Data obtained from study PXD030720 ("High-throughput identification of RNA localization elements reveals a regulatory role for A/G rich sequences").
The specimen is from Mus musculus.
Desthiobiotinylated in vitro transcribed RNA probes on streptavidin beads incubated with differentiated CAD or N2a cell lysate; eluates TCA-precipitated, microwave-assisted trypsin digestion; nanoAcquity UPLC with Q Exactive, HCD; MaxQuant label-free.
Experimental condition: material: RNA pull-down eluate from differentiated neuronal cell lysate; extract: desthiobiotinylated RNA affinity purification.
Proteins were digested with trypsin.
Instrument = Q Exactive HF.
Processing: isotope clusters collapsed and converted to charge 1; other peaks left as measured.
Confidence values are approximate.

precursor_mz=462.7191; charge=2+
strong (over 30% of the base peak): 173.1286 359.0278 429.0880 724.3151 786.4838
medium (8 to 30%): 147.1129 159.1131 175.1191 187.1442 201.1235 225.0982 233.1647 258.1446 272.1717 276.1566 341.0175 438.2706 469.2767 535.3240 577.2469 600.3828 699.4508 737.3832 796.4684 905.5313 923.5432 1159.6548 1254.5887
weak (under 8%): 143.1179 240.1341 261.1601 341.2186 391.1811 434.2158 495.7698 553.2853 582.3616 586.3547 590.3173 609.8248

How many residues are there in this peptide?
Its length is 8 residues.

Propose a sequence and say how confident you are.
SLFGEDEK [0.99]

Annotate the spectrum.
* 147.1129 = y1
* 173.1286 = a2
* 201.1235 = b2
* 258.1446 = y2-H2O
* 276.1566 = y2
* 391.1811 = y3
* 577.2469 = y5
* 724.3151 = y6

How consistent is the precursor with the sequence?
Taking 462.7191 as the calculated m/z, the error equals 0.0 ppm.

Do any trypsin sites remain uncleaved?
No.

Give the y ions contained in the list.
y1, y2, y3, y5 and y6.

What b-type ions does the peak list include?
b2.